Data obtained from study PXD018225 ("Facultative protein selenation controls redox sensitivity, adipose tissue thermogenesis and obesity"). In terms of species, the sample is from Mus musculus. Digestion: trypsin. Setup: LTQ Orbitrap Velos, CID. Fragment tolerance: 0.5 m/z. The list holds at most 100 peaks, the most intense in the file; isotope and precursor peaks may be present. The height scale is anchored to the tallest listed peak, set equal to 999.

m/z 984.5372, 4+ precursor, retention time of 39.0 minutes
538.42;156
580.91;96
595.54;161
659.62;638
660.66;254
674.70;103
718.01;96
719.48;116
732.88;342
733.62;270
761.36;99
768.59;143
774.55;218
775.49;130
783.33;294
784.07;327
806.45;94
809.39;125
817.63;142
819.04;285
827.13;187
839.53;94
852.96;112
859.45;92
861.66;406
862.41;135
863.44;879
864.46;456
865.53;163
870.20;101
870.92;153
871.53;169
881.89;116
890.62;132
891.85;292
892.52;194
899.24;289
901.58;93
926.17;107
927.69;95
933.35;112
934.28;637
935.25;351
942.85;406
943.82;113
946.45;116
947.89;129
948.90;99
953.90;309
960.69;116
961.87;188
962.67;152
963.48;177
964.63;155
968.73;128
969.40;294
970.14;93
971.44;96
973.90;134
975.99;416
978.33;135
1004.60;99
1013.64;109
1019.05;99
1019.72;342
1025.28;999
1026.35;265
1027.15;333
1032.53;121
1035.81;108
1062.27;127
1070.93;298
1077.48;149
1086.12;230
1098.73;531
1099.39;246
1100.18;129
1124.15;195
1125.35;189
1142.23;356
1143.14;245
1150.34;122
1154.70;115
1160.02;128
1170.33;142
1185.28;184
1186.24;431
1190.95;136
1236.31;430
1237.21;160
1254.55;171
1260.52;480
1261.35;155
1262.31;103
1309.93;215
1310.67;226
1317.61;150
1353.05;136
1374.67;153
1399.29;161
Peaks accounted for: y4 (719.48), y5 (806.45), y6 (863.44), y17++ (1098.73), y18++ (1142.23), y20++ (1236.31), y21++ (1309.93), b6++ (538.42), b8 (1317.61), b8++ (659.62), b11++ (827.13), b14++ (942.85), b18++ (1150.34), b21+++ (953.90), b9++ or y17+++ (732.88), b15++ or y7 (978.33), y6 13C (864.46)
Ranked matches:
#1 [TMT6plex]-TK[TMT6plex]SENGLEFTSSGSANTETTK[TMT6plex]VN[Deamidated]GSLETK[TMT6plex] - strong, 95%
Modified residues: a TMT 6/10/11-plex tag on the N-terminus, a TMT 6/10/11-plex tag on K2, a TMT 6/10/11-plex tag on K21, deamidation on N23 and a TMT 6/10/11-plex tag on K29
Molecular formula: C156[13C]16H284N38[15N]4O61
Cleavages seen: 11 of 28
Protein: Non-selective voltage-gated ion channel VDAC1 (Vdac1, Q60932)
Organism: Mus musculus